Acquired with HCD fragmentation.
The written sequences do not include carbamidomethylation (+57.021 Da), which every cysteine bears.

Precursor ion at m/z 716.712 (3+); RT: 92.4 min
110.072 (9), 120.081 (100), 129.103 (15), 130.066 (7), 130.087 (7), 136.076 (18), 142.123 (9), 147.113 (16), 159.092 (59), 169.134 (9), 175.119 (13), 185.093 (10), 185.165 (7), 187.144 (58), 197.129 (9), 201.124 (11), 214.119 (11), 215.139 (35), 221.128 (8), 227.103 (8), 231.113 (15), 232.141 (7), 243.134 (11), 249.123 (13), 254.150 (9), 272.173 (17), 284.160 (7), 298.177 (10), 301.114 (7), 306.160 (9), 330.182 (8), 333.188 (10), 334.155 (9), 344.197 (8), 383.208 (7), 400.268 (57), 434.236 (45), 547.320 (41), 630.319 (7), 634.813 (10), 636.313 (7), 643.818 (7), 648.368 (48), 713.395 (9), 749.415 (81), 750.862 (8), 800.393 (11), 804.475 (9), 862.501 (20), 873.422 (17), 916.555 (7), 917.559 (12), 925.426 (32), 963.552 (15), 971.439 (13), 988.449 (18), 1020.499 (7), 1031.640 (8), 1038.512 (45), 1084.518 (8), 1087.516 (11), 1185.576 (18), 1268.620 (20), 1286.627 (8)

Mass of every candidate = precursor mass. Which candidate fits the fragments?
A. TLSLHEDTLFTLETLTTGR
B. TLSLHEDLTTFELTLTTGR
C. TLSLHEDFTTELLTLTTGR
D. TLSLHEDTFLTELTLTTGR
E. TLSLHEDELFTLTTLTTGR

Select E (TLSLHEDELFTLTTLTTGR). The number of matched b and y ions is 7 for A, 7 for B, 7 for C, 7 for D and 15 for E.

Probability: 99%
Assigned peaks:
110.07 → immonium H
120.08 → immonium F
175.12 → y1
187.14 → a2
197.13 → b2-18
201.12 → internal-LS
215.14 → b2
221.13 → internal-FT-28
231.11 → internal-FT-18
232.14 → y2
243.13 → internal-EL
249.12 → internal-FT
284.16 → b3-18
333.19 → y3
434.24 → y4
547.32 → y5
634.81 → b11-18(2+)
643.82 → b11(2+)
648.37 → y6
749.42 → y7
862.50 → y8
925.43 → b8
963.55 → y9
1020.50 → b9-18
1038.51 → b9
1185.58 → b10
1268.62 → b11-18
1286.63 → b11